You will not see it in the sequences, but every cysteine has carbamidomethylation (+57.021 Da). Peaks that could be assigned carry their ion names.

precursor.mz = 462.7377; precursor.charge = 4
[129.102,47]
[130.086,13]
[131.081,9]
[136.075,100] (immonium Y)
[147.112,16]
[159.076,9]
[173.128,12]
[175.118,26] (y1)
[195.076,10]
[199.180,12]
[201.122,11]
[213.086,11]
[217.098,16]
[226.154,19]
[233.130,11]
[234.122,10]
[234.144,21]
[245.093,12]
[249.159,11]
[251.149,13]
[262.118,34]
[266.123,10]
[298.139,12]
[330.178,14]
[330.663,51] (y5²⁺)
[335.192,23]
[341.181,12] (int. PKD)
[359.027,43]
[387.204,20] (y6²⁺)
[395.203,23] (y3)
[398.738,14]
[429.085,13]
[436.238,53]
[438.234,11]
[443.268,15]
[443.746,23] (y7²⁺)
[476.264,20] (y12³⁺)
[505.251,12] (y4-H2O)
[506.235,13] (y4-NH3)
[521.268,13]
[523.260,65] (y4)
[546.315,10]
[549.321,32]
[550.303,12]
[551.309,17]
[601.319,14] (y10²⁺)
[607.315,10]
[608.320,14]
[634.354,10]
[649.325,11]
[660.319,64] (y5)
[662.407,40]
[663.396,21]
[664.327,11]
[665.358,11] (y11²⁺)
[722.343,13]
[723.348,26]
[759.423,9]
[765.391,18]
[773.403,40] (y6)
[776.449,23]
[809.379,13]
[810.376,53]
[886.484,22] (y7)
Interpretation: EEYPKDTVILHQYGR (99%)
PTMs: none; Theoretical neutral mass: 1846.9214 Da; Precursor error: +0.2 ppm; Share of listed intensity explained: 38%; Cleavages seen: 9 of 14; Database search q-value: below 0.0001; Protein match: Failed axon connections-like protein (MEDL_21561, A0A8S3RD17); Organism: Mytilus edulis
Apparently also in the isolation window: FNLITTSK/2 at m/z 462.26, with y1 147.112, y2 234.144, b2 262.118, y3 335.192, y4 436.238, y5 549.321, y6 662.407, y7 776.449

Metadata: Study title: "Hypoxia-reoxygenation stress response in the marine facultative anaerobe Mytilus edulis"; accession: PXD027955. The sample was taken from Mytilus edulis. Peptides were produced with trypsin as the protease. Tandem mass spectra were obtained on Q Exactive.